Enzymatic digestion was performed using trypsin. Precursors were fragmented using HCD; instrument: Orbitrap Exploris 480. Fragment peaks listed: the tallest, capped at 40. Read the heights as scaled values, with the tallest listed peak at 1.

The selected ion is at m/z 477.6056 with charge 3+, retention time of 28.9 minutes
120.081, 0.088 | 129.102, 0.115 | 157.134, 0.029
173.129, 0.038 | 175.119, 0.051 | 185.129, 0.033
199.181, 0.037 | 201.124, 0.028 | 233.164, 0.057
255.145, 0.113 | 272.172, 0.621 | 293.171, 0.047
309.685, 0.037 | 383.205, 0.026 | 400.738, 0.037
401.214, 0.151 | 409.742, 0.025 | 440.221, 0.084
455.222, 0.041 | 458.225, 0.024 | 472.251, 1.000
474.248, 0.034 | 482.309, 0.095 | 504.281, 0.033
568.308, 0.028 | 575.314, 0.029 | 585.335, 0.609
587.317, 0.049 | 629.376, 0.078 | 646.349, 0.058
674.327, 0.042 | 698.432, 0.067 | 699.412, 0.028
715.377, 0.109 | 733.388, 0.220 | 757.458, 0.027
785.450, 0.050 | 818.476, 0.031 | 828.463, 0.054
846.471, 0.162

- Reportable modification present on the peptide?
  Modifications to report: none.

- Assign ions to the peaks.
  120.08 -> immonium F; 157.13 -> int(LA-28); 173.13 -> int(SL-28); 175.12 -> y1; 185.13 -> int(LA); 201.12 -> int(SL); 233.16 -> a2; 255.15 -> y2-17; 272.17 -> y2; 293.17 -> y5^2; 383.21 -> y3-18; 401.21 -> y3; 455.22 -> y4-17; 472.25 -> y4; 504.28 -> b4; 568.31 -> y5-17; 575.31 -> b5; 585.34 -> y5; 646.35 -> b6; 715.38 -> b7-18; 733.39 -> b7; 785.45 -> y7; 818.48 -> a8; 828.46 -> b8-18; 846.47 -> b8

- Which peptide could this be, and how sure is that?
  LFKDAASLLAEPR - 99%
Likely interfering peptide: RAPDFSKFPRLP, charge 3, m/z 477.60; its peaks: 440.22 -> b4; 482.31 -> y4; 629.38 -> y5; 674.33 -> b6